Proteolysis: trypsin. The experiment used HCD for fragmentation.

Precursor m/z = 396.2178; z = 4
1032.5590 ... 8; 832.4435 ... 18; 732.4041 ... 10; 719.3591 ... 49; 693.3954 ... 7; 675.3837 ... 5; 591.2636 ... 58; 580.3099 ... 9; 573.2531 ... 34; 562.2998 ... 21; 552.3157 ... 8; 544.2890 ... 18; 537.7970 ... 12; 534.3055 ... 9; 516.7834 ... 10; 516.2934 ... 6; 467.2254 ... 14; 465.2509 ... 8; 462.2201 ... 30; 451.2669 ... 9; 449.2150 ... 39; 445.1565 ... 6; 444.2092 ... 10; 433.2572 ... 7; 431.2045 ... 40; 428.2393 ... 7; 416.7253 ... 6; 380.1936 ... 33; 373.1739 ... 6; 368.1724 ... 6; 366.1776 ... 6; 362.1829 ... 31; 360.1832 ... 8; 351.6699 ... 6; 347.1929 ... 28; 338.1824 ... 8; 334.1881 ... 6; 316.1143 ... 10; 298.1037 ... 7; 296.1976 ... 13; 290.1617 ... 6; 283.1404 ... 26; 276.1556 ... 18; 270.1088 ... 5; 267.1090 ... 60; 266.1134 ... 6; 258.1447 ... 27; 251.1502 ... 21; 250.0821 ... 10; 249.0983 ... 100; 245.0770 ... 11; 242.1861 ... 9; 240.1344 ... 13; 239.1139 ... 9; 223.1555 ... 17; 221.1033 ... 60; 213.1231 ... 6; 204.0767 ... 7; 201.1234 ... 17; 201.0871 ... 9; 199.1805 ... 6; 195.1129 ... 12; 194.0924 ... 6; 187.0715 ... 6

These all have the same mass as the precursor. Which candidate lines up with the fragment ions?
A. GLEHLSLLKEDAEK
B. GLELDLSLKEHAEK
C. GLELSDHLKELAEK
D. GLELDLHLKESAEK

Answer: A

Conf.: very high
Peak assignments:
| m/z | ion |
|---|---|
| 276.16 | y2+ +EK |
| 347.19 | y3+ +A |
| 462.22 | y4+ +D |
| 591.26 | y5+ +E |
| 719.36 | y6+ +K |
| 360.18 | y6++ |
| 832.44 | y7+ +L |
| 416.73 | y7++ |
| 1032.56 | y9+ +SL |
| 516.78 | y9++ |
| 428.24 | y11+++ +HL |
| 258.14 | y2-H2O+ |
| 444.21 | y4-H2O+ |
| 573.25 | y5-H2O+ |
| 351.67 | y6-NH3++ |
| 732.40 | b7-H2O+ |
| 552.32 | b10-NH3++ |
| 298.10 | internal EDA-H2O |
| 316.11 | internal EDA |
| 338.18 | internal HLS |
| 362.18 | internal LEH-H2O |
| 373.17 | internal KED |
| 380.19 | internal LEH |
| 445.16 | internal EDAE |
| 451.27 | internal HLSL |
| 467.23 | internal EHLS |